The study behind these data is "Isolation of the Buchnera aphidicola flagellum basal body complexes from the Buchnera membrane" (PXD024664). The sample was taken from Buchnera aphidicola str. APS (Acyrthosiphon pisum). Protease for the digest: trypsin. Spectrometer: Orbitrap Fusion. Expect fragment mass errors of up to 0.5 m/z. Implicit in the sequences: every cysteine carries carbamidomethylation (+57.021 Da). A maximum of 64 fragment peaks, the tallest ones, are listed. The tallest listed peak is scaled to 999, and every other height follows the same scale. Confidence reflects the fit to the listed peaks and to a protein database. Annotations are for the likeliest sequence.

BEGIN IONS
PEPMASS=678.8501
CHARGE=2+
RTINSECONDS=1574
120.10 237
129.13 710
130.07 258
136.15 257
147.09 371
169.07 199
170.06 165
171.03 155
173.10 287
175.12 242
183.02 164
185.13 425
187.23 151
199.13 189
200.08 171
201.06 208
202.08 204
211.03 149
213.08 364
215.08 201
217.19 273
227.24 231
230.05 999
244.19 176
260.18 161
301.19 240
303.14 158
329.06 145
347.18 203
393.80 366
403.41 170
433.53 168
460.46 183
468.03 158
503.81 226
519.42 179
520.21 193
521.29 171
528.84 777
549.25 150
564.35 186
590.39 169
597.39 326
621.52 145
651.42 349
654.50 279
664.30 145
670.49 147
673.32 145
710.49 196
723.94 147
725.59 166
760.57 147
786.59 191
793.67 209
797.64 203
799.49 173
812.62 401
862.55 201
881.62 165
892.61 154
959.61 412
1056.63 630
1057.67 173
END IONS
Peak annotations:
147.09  y1
260.18  y2
347.18  y3
460.46  y4
597.39  y5
725.59  y6
812.62  y7
959.61  y8
1056.63  y9
528.84  y9^2+
564.35  y10^2+
621.52  y11^2+
230.05  b2
301.19  b3
129.13  y1-H2O
213.08  b2-NH3
120.10  immonium F
1057.67  y9 M+1
Matches:
- DNAPFSQHISLK (prob. 99%)
Theoretical neutral mass: 1355.6834 Da
Protein: PTS system mannitol-specific EIICBA component (mtlA, P57635)
Protein positions: 435-446
Neutral mass: 1355.686 Da
Residues whose order the peaks leave open: none